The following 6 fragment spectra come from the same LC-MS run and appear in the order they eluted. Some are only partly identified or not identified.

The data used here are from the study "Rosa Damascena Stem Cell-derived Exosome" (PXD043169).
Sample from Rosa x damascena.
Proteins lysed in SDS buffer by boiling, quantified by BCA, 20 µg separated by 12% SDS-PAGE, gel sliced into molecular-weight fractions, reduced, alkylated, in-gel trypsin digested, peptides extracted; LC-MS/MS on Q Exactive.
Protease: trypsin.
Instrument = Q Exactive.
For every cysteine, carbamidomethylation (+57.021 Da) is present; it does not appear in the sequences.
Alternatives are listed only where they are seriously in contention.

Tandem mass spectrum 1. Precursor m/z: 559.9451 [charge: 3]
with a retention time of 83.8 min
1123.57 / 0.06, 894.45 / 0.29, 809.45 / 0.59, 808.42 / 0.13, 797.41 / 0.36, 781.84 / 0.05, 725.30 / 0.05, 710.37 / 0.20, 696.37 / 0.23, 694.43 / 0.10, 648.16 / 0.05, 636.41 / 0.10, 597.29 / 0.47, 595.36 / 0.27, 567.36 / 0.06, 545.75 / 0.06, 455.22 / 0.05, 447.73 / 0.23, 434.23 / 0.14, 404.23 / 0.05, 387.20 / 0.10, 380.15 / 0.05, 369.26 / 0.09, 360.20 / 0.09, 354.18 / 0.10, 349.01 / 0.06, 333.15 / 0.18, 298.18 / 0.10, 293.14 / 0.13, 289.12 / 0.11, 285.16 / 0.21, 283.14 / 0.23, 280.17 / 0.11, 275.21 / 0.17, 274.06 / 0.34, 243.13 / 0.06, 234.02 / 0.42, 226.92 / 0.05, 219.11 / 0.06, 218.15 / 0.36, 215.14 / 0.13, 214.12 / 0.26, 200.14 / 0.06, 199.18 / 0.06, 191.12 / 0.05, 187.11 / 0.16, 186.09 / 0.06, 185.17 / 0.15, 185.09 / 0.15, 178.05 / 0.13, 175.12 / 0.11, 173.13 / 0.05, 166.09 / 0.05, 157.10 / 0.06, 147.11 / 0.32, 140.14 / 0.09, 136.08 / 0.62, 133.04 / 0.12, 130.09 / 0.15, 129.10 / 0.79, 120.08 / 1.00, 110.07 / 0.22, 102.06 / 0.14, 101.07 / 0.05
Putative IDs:
1) VNAFYSTPSIYTDAK isolated at M+1	99%
Modified residues: none | Formula: C77H113N17O25 | Source protein: Alpha-mannosidase (RchiOBHm_Chr2g0176491, A0A2P6S6R7)
Fragment annotation: 120.08 imm F | 129.10 y1-H2O+ | 130.09 y1-NH3+ | 136.08 imm Y | 147.11 y1+ | 157.10 int. PS-CO | 185.09 int. PS | 186.09 int. NA | 191.12 int. AF-CO | 200.14 y2-H2O+ | 214.12 b2+ | 218.15 y2+ | 219.11 int. AF | 280.17 int. PSI-H2O | 285.16 b3+ | 298.18 int. PSI | 434.23 y4+ | 447.73 y8++ | 597.29 y5+ | 710.37 y6+ | 797.41 y7+ | 894.45 y8+

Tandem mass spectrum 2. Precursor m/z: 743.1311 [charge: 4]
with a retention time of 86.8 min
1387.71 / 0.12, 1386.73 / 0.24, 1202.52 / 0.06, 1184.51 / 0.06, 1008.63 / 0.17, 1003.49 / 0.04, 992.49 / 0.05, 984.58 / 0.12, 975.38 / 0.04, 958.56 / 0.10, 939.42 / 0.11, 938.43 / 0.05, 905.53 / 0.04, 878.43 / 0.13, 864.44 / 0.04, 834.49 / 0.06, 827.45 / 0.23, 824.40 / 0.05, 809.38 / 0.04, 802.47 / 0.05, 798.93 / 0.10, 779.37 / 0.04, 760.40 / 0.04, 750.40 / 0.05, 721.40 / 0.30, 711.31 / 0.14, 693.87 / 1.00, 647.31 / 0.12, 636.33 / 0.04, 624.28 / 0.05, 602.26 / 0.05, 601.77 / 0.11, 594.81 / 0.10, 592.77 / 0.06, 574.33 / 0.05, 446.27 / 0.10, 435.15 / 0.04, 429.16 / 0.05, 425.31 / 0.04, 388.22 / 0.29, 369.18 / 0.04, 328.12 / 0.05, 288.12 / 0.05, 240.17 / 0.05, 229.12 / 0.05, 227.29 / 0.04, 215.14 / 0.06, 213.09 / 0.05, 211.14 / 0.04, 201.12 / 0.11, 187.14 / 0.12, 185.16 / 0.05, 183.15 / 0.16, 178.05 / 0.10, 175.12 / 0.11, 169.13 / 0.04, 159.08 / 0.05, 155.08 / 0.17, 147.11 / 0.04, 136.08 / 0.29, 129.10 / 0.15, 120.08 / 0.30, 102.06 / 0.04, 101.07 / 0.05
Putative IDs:
1) DKEHAEVEYTIGPIPTDDGVGKEVITR isolated at M+1	90%
Modified residues: none | Formula: C129H206N34O46 | Source protein: Alpha-mannosidase (RchiOBHm_Chr2g0099201, A0A2P6RLT0)
Fragment annotation: 102.06 imm E | 136.08 imm Y | 175.12 y1+ | 429.16 int. PTDD | 592.77 b10-H2O++ | 594.81 y11++ | 601.77 b10++ | 636.33 y12-H2O++ | 693.87 y13++ | 750.40 y14++ | 798.93 y15++ | 802.47 y7+ | 809.38 b7+ | 827.45 y16++ | 938.43 b8+ | 958.56 y9+ | 1184.51 b10-H2O+ | 1202.52 b10+ | 1386.73 y13+

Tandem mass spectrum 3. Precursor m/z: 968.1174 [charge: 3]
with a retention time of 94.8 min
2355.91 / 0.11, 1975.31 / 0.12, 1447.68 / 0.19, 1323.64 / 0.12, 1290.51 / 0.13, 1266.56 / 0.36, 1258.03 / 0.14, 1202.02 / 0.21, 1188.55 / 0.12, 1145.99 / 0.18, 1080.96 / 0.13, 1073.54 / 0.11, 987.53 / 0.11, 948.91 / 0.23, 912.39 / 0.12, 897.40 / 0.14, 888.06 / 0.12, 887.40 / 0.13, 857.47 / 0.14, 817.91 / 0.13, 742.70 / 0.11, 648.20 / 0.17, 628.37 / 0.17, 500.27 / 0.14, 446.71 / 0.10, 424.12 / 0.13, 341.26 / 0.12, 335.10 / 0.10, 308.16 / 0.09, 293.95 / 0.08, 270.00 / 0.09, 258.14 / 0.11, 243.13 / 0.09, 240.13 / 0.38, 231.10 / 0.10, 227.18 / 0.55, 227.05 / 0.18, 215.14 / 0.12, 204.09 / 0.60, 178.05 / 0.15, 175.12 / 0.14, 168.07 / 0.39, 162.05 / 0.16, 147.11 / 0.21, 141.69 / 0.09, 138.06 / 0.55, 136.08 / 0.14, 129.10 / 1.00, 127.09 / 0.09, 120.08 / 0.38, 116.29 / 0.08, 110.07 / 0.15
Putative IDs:
1) LEKEIETYHNLLEGGQEDFESSGAGK with a sodium ion in place of a proton (+21.982 Da); the site is not settled	40%
Fragment annotation: 110.07 imm H | 120.08 imm F | 129.10 y1-H2O+ | 136.08 imm Y | 147.11 y1+ | 215.14 a2+ | 243.13 b2+ | 258.14 y3-NH3+ | 500.27 b4+ | 887.40 y24+++ | 897.40 y9+ | 948.91 y18++ | 1080.96 y20++ | 1202.02 y22++ | 1258.03 y23-NH3++ | 1266.56 y23++ | 1290.51 y13+

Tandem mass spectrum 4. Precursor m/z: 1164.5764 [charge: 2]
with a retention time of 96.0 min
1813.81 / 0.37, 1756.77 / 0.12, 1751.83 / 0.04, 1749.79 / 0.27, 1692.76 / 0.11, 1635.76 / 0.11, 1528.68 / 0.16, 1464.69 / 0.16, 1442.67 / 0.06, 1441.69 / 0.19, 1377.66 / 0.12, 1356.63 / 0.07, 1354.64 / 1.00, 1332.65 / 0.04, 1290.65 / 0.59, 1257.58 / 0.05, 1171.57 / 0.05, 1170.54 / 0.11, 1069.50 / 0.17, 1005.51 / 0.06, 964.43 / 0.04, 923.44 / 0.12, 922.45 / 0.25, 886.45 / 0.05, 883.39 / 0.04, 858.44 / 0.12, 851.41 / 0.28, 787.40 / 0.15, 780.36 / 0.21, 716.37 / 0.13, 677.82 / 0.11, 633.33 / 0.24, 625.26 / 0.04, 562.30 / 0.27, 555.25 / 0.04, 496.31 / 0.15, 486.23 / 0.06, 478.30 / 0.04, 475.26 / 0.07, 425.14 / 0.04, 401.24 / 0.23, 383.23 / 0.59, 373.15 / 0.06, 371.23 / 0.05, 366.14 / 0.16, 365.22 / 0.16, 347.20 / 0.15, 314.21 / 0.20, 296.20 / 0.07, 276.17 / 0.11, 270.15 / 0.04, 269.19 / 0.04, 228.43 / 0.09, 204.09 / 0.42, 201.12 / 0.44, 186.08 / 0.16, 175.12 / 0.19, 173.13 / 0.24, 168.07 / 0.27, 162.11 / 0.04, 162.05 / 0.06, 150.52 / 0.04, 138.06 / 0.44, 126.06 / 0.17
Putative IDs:
1) SLLSIGGGNSSPSTFAAM(+15.99)ASQATR isolated at M+1	99%
Modified residues: oxidation on M18 | Formula: C96H159N29O36S | Source protein: Putative glycoside hydrolase family 18, catalytic domain, glycoside hydrolase, catalytic (RchiOBHm_Chr2g0086161, A0A2P6RIB0)
Fragment annotation: 173.13 a2+ | 175.12 y1+ | 201.12 b2+ | 276.17 y2+ | 296.20 b3-H2O+ | 314.21 b3+ | 347.20 y3+ | 371.23 int. LSIG | 383.23 b4-H2O+ | 401.24 b4+ | 475.26 y4+ | 496.31 b5-H2O+ | 562.30 y5+ | 633.33 y6+ | 677.82 y13++ | 716.37 y7-CH4SO+ | 780.36 y7+ | 851.41 y8+ | 858.44 y9-CH4SO+ | 886.45 b10+ | 922.45 y9+ | 1005.51 y10-CH4SO+ | 1069.50 y10+ | 1170.54 y11+ | 1257.58 y12+ | 1290.65 y13-CH4SO+ | 1354.64 y13+ | 1441.69 y14+ | 1528.68 y15+ | 1756.77 y18+ | 1813.81 y19+

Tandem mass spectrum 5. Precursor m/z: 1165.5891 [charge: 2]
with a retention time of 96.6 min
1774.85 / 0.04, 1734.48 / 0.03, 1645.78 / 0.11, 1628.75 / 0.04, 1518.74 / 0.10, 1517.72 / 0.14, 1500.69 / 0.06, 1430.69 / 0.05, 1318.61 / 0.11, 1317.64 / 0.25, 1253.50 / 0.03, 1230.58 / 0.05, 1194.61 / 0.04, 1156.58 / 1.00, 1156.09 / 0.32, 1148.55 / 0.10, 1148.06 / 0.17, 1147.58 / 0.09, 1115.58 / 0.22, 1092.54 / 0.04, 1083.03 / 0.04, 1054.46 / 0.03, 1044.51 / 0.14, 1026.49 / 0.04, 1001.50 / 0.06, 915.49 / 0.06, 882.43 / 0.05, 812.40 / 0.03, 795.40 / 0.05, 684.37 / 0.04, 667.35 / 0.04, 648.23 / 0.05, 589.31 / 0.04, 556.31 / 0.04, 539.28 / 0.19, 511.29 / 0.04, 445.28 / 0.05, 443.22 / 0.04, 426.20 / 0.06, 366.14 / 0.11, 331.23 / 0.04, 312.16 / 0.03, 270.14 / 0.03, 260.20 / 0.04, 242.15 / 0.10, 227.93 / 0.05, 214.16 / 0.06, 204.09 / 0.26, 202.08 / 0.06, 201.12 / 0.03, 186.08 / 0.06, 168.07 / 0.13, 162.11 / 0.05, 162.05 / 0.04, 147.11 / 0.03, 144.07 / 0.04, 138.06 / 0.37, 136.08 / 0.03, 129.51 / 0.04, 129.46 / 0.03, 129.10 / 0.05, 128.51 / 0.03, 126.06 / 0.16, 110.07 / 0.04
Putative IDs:
1) QISNLQQ(+0.98)SISDAEQRGENALK	30%
2) QISNLQQSISDAEQRGENALK isolated at M+1	5%
Fragment annotation for the leading candidate: 129.10 y1-H2O+ | 147.11 y1+ | 201.12 int. IS | 202.08 int. SN | 214.16 a2+ | 242.15 b2+ | 260.20 y2+ | 312.16 b3-NH3+ | 331.23 y3+ | 426.20 b4-NH3+ | 443.22 b4+ | 445.28 y4+ | 539.28 b5-NH3+ | 556.31 b5+ | 667.35 b6-NH3+ | 684.37 b6+ | 795.40 b7-H2O+ | 882.43 b8-H2O+ | 915.49 y8+ | 1001.50 y18++ | 1092.54 b20++ | 1115.58 y10+ | 1156.58 precursor-H2O++ | 1317.64 y12+ | 1774.85 y16+

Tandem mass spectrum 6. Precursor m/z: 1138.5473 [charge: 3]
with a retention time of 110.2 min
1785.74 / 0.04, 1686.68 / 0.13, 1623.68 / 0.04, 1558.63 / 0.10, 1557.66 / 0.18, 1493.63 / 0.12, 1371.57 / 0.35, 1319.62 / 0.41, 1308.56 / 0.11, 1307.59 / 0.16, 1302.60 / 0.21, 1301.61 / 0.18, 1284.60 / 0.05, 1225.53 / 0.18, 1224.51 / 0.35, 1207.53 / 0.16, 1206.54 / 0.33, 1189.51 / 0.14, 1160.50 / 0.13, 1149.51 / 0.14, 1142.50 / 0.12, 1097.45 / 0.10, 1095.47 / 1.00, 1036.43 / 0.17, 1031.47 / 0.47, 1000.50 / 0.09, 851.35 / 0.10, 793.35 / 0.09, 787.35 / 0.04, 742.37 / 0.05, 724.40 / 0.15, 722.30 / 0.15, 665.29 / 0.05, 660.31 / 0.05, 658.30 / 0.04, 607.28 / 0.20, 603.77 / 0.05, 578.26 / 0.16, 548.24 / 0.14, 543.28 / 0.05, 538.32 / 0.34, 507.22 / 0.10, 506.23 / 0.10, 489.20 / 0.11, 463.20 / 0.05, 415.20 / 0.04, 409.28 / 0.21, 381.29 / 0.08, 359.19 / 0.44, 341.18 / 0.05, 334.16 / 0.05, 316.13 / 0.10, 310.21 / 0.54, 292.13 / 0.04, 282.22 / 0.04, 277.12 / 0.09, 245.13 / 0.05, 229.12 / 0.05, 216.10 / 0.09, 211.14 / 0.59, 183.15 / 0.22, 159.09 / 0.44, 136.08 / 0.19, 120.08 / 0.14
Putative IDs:
1) NTYQASQGGEIGIPLVVEWFEPFEDTM(+15.99)PDK	90%
Modified residues: oxidation on M27 | Formula: C154H225N35O51S | Mass error: +11.5 ppm | Source protein: Putative beta-glucosidase (RchiOBHm_Chr2g0174751, A0A2P6S6A5)
Fragment annotation: 120.08 imm F | 136.08 imm Y | 159.09 imm W | 183.15 int. IP-CO | 211.14 int. IP | 216.10 b2+ | 229.12 int. VE | 245.13 int. PF | 277.12 int. FE | 292.13 int. YQ | 310.21 int. PLV | 316.13 int. EW | 334.16 int. WF | 341.18 y3-H2O+ | 359.19 y3+ | 409.28 int. PLVV | 415.20 int. VEW | 463.20 int. EWF | 489.20 y4-NH3+ | 506.23 y4+ | 507.22 b4+ | 538.32 int. PLVVE | 543.28 y5-CH4SO+ | 548.24 y9++ | 578.26 b5+ | 607.28 y5+ | 665.29 b6+ | 722.30 y6+ | 724.40 int. PLVVEW | 787.35 y7-CH4SO+ | 793.35 b7+ | 851.35 y7+ | 1031.47 y9-CH4SO+ | 1036.43 b10+ | 1095.47 y9+ | 1149.51 b11+ | 1189.51 b12-NH3+ | 1206.54 b12+ | 1224.51 y10+ | 1301.61 b13-H2O+ | 1302.60 b13-NH3+ | 1307.59 y11-CH4SO+ | 1319.62 b13+ | 1371.57 y11+ | 1557.66 y12+ | 1686.68 y13+